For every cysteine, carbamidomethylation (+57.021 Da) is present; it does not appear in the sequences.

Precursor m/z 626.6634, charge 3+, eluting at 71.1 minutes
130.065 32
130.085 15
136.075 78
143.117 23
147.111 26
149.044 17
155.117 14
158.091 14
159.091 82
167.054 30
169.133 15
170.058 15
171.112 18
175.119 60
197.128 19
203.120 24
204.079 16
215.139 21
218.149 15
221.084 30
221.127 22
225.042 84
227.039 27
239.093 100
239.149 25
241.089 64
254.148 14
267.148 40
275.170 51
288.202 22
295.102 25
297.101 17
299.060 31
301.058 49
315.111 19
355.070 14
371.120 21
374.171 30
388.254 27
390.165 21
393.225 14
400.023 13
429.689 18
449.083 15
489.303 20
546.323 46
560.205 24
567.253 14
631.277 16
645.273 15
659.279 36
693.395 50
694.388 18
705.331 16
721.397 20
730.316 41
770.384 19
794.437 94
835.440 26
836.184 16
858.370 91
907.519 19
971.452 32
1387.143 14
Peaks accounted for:
mz,ion
147.111,y1 +K
218.149,y2 +A
275.170,y3 +G
388.254,y4 +L
489.303,y5 +T
546.323,y6 +G
693.395,y7 +F
794.437,y8 +T
907.519,y9 +I
560.205,b5
659.279,b6 +V
730.316,b7 +A
858.370,b8 +Q
429.689,b8^2
971.452,b9 +I
130.085,y1-NH3
631.277,a6
136.075,imm(Y)
Likeliest peptide: YGSDHVAQIITFGTLGAK
Assignment confidence: 99%
PTMs: none; Molecular formula: C85H132N22O26; Error: +0.0 ppm; Intensity explained: 36%; Cleavages seen: 13 of 17; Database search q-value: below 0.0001; From protein: DNA polymerase III subunit alpha (dnaE, A0A0K2GC83); Measured neutral mass: 1876.968 Da

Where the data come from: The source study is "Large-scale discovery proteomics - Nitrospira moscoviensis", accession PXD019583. Material from Nitrospira moscoviensis was analysed. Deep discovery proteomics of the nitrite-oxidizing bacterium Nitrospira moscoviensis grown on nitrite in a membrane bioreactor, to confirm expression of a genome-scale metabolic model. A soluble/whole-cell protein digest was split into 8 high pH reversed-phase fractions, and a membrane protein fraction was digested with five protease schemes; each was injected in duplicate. The sample: run type: fraction series; strain: M-1; genome: NZ_CP011801.1; material: cells; medium: NOB mineral salts medium with nitrite; setting: membrane bioreactor, steady state; extract: soluble protein fraction, high pH reversed-phase fractionated; fraction: high pH fraction 8. Peptides were produced with trypsin as the protease. Instrument for these spectra: Q Exactive.